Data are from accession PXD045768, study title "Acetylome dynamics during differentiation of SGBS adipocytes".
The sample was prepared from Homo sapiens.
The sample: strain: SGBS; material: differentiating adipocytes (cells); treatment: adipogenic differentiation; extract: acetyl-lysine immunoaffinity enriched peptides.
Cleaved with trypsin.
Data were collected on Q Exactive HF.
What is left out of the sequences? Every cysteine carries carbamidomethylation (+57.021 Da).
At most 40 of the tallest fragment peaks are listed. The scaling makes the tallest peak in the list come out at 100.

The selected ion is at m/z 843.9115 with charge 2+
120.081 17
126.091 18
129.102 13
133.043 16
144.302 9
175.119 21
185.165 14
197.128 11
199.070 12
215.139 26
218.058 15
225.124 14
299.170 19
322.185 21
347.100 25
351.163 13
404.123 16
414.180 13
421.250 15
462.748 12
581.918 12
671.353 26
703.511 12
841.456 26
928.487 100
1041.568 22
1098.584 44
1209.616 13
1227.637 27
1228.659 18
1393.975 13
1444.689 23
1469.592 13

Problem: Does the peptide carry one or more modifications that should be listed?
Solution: Yes. To report: acetylation on K9.

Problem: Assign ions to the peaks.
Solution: y1 +R 175.119, y2 +F 322.185, y3 +V 421.250, y5 +SY 671.353, y6 +K[Acetyl] 841.456, y7 +S 928.487, y8 +I 1041.568, y9 +G 1098.584, y10 +E 1227.637, y12 +GC 1444.689, y10-H2O 1209.616, b2-H2O 225.124, a2 215.139, internal GC 218.058, internal GCE 347.100, internal GCEG 404.123, immonium F 120.081, immonium K(ac)-NH3 126.091, immonium C(cam) 133.043

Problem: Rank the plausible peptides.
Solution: ELGCEGISK[Acetyl]SYVFR
Confidence: 99%
Not ruled out: nothing close